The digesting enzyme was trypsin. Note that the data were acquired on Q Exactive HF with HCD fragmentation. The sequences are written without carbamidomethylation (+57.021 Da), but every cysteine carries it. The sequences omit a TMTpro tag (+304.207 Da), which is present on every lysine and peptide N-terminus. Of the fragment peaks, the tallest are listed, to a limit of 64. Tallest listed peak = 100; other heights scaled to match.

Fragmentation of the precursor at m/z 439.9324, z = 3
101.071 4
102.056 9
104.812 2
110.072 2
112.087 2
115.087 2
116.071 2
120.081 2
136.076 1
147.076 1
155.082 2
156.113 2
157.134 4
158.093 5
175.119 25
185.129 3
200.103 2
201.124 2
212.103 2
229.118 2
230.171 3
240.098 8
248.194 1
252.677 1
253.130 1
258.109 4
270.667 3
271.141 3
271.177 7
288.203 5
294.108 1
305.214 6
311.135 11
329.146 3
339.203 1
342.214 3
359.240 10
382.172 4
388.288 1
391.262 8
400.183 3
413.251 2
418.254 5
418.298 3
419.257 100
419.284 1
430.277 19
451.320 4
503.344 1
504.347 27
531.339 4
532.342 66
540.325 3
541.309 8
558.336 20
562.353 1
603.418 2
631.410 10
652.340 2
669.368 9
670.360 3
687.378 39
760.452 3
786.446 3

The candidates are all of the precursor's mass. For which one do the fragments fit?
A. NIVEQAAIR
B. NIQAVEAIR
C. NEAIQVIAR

A fits best. b and y ions matched in the spectrum: 11 for A, 6 for B and 3 for C.

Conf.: 0.99
Identified fragments: 101.071 (immonium Q); 102.056 (immonium E); 112.087 (immonium R-NH3); 157.134 (int. AI-CO); 158.093 (y1-NH3); 175.119 (y1); 185.129 (int. AI); 200.103 (int. QA); 201.124 (int. VE-CO); 229.118 (int. VE); 240.098 (int. EQ-H2O); 258.109 (int. EQ); 271.141 (int. QAA); 271.177 (y2-NH3); 288.203 (y2); 305.214 (tag ion); 311.135 (int. EQA-H2O); 329.146 (int. EQA); 342.214 (y3-NH3); 359.240 (y3); 391.262 (a1); 400.183 (int. EQAA); 413.251 (y4-NH3); 419.257 (b1); 430.277 (y4); 504.347 (a2); 532.342 (b2); 541.309 (y5-NH3); 558.336 (y5); 603.418 (a3); 631.410 (b3); 669.368 (y6-H2O); 687.378 (y6); 760.452 (b4); 786.446 (y7)